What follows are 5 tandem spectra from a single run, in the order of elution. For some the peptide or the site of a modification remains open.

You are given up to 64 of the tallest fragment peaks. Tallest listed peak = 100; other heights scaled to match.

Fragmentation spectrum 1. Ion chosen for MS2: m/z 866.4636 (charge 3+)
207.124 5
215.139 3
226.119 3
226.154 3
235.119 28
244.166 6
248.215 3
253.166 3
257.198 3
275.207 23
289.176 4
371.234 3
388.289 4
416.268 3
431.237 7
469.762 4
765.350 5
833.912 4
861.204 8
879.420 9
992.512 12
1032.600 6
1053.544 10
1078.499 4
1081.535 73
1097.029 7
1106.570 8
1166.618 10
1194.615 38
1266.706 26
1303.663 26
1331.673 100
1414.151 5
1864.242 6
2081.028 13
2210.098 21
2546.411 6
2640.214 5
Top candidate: IREFGVYSELHPHTLTAEEIKK - 90%
What each peak is:
| m/z | ion |
|---|---|
| 275.207 | y2 |
| 388.289 | y3 |
| 1032.600 | y9 |
| 1266.706 | y11 |
| 1081.535 | b9 |
| 1194.615 | b10 |
| 1331.673 | b11 |
| 833.912 | b14²⁺ |
| 2081.028 | b18 |
| 2210.098 | b19 |
| 257.198 | y2-H2O |
| 253.166 | b2-NH3 |
| 1097.029 | b19-NH3²⁺ |
| 371.234 | a3 |
| 1166.618 | a10 |
| 207.124 | internal HP-CO |
| 215.139 | internal TL |
| 235.119 | internal HP |

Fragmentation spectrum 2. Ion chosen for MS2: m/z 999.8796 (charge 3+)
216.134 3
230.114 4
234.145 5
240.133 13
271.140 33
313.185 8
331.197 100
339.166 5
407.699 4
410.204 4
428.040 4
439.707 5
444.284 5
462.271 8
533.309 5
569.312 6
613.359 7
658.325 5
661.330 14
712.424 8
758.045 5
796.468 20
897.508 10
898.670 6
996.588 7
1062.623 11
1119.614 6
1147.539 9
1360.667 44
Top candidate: AAQLGQKVTVVEKATLGGVC[Carbamidomethyl]LNVGC[Carbamidomethyl]IPSK - 90%
What each peak is:
| m/z | ion |
|---|---|
| 234.145 | y2 |
| 331.197 | y3 |
| 444.284 | y4 |
| 661.330 | y6 |
| 1147.539 | y10 |
| 1360.667 | y13 |
| 271.140 | b3 |
| 569.312 | b6 |
| 796.468 | b8 |
| 897.508 | b9 |
| 996.588 | b10 |
| 712.424 | b14²⁺ |
| 1119.614 | b22²⁺ |
| 216.134 | y2-H2O |
| 313.185 | y3-H2O |

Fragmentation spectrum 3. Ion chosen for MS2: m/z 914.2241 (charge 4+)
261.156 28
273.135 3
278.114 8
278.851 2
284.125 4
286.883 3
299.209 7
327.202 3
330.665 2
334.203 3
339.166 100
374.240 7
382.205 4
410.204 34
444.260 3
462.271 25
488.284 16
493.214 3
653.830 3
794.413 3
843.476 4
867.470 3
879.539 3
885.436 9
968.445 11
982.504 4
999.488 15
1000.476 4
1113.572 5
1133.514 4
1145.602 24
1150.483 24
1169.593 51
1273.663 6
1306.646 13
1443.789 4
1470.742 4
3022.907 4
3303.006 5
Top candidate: VAKYNQLLRIEDQLAETAQYHGINSFYNLNK - 90%
What each peak is:
| m/z | ion |
|---|---|
| 261.156 | y2 |
| 374.240 | y3 |
| 488.284 | y4 |
| 999.488 | y8 |
| 1169.593 | y10 |
| 1306.646 | y11 |
| 653.830 | y11²⁺ |
| 299.209 | b3 |
| 462.271 | b4 |
| 1443.789 | b12 |
| 444.260 | b4-H2O |

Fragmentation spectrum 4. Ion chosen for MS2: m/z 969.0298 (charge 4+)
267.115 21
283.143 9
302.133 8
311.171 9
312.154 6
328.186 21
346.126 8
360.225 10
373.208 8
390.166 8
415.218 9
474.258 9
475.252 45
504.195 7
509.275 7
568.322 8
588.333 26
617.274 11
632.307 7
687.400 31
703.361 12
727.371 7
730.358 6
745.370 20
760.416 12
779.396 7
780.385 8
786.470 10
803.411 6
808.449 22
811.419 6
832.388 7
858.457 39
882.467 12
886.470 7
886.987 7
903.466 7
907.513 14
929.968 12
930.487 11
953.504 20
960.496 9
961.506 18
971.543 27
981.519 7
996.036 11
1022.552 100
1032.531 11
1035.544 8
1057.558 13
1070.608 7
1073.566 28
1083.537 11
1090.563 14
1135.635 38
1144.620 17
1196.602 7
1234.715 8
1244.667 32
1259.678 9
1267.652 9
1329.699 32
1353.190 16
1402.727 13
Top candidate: IKSDSDVLLVVGIGGSYLGARAAIEALNHAFYNTLPK - 90%
What each peak is:
| m/z | ion |
|---|---|
| 882.467 | y7 |
| 953.504 | y8 |
| 1090.563 | y9 |
| 1267.652 | y24²⁺ |
| 745.370 | b7 |
| 858.457 | b8 |
| 971.543 | b9 |
| 1070.608 | b10 |
| 727.371 | b7-H2O |
Probable second peptide in the scan: VPTPNVSLVDLVAELNQEVTAEEVNAALKEAAEGDLK (4+), giving y7 703.361, b8 808.449, y9 960.496, b10 1022.552, b11 1135.635, y11 1144.620, y13 1329.699

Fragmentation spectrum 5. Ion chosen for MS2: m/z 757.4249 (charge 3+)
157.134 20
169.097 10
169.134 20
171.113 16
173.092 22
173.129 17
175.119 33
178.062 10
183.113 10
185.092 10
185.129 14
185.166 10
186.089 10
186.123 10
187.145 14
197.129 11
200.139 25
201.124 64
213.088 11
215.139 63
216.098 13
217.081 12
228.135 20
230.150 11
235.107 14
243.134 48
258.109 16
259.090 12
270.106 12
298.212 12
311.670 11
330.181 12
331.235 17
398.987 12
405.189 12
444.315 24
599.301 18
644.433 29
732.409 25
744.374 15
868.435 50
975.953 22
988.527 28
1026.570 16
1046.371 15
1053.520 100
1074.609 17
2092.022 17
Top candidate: SMTGHLLGAAGGIEAIFSILAIK - 60%
What each peak is:
| m/z | ion |
|---|---|
| 331.235 | y3 |
| 444.315 | y4 |
| 644.433 | y6 |
| 868.435 | b9 |
| 1053.520 | b12 |
| 186.089 | internal AGG |
| 228.135 | internal GGI |
| 298.212 | internal ILA |

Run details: Digest: trypsin.